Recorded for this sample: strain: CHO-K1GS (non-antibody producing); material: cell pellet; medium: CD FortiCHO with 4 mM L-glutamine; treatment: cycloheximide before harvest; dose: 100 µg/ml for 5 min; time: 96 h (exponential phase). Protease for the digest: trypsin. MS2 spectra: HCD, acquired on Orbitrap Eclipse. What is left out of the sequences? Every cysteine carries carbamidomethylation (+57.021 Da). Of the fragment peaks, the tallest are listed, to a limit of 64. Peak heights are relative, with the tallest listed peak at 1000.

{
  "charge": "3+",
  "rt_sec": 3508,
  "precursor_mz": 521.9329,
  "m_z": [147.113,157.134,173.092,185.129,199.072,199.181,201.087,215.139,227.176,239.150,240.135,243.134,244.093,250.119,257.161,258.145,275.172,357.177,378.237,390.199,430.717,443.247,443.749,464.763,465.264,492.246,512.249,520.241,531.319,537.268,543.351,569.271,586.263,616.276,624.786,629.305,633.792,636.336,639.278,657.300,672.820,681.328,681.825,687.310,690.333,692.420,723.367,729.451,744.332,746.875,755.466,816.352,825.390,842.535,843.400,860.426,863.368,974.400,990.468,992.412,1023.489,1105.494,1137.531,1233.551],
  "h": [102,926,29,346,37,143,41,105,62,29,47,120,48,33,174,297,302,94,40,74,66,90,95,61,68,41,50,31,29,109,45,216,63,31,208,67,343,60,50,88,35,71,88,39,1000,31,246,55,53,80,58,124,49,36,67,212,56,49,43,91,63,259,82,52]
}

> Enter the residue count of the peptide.
A total of 13 residues.

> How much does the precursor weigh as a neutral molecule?
M = (m/z − 1.00728) × 3 = 1562.777 Da.

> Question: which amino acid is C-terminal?
Residue: lysine (K).

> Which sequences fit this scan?
1. ALLENYHSVFDQK (prob. 99%)

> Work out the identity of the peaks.
y(1)	147.113
a(2)	157.134
b(2)	185.129
internal-LL-CO	199.181
internal-LE-CO	215.139
internal-LL	227.176
internal-LE	243.134
internal-EN	244.093
y(2)-H2O	257.161
y(2)-NH3	258.145
y(2)	275.172
internal-LEN	357.177
y(3)	390.199
y(7)²⁺	430.717
y(8)²⁺	512.249
y(4)-NH3	520.241
y(4)	537.268
y(9)²⁺	569.271
y(10)-H2O²⁺	624.786
y(10)²⁺	633.792
y(5)	636.336
y(11)-H2O²⁺	681.328
y(11)-NH3²⁺	681.825
y(11)²⁺	690.333
y(6)	723.367
y(12)²⁺	746.875
y(7)-NH3	843.400
y(7)	860.426
y(8)	1023.489
y(9)	1137.531

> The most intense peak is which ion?
That peak, m/z 690.333, is y(11)²⁺: the last 11 residues (LENYHSVFDQK), charge 2+.

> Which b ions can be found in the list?
b2.

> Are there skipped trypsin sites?
None.

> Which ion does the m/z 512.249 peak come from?
The signal at m/z 512.249 is annotated y(8)²⁺: the last 8 residues (YHSVFDQK), charge 2+.